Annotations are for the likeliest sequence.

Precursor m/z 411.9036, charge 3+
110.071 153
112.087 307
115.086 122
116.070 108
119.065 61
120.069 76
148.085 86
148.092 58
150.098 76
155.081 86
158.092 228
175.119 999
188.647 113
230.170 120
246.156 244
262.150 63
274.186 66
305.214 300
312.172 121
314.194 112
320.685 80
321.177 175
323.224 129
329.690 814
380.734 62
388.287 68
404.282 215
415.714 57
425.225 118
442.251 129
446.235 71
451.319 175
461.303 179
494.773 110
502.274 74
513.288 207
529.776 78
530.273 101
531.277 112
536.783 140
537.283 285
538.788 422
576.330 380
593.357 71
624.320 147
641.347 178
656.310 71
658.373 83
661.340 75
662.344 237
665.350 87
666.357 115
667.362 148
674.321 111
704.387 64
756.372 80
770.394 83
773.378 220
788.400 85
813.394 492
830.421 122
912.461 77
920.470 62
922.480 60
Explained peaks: 175.12: y1, 658.37: y5, 329.69: y5++, 830.42: y7, 415.71: y7++, 404.28: b1, 461.30: b2, 576.33: b3, 704.39: b4, 158.09: y1-NH3, 314.19: y2-NH3, 442.25: y3-NH3, 513.29: y4-NH3, 641.35: y5-NH3, 321.18: y5-NH3++, 756.37: y6-NH3, 813.39: y7-NH3, 112.09: Imm-R-NH3, 305.21: cleaved tag
Peptide: (+304.21)-VGDQAQRR
ID confidence: probable, 95%
Precursor mass error: -1.7 ppm
Share of listed intensity explained: 49%
Bond coverage: 5 of 7
Protein match: Actin-related protein 3 (ACTR3, P61158)
Organism: Homo sapiens
Observed mass: 1232.689 Da
Order not shown by the fragments: A5-R7

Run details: Material from Homo sapiens was analysed. Protease for the digest: trypsin. Run on Orbitrap Exploris 480, fragmented with HCD.